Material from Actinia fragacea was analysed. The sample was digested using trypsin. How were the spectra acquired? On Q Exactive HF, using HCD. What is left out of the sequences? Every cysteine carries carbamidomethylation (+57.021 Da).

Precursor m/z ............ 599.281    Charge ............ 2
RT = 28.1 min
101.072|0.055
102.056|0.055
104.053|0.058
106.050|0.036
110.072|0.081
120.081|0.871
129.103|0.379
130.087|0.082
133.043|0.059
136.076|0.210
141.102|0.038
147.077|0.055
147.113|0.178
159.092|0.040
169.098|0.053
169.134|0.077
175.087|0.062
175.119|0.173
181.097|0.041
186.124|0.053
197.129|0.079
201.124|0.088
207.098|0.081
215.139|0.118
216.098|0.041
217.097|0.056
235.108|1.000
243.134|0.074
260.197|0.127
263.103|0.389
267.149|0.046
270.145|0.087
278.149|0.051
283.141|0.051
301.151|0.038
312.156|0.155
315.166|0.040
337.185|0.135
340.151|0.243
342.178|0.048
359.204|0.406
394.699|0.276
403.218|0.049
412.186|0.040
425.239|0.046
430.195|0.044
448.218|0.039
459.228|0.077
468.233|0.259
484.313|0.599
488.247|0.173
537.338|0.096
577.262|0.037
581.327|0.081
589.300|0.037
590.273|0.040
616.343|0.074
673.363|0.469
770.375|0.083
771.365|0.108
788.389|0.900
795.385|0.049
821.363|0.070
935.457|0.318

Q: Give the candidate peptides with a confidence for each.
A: DFFN(deam)GKEPSR (99%)

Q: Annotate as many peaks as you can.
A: 235.108 (a2) | 788.389 (y7) | 120.081 (imm. F) | 673.363 (y6) | 359.204 (y3) | 263.103 (b2) | 935.457 (y8) | 394.699 (y7++) | 468.233 (y8++) | 488.247 (y4) | 175.119 (y1) | 337.185 (y6++) | 771.365 (y7-NH3) | 770.375 (y7-H2O) | 459.228 (y8-H2O++) | 616.343 (y5) | 102.056 (imm. E) | 186.124 (internal-GK) | 342.178 (y3-NH3) | 430.195 (internal-N(deam)GKE) | 590.273 (parent-H2O++) | 315.166 (internal-GKE) | 448.218 (internal-FN(deam)GK) | 301.151 (internal-N(deam)GK)

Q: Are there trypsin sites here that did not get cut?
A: It contains 1, located after K6.

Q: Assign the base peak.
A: mz=235.108; ion=a2; description=the first 2 residues (DF), charge 1+, minus CO

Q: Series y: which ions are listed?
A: y1, y3, y4, y5, y6, y7 and y8.

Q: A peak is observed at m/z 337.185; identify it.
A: The m/z 337.185 peak is y6++, meaning the last 6 residues (GKEPSR), charge 2+.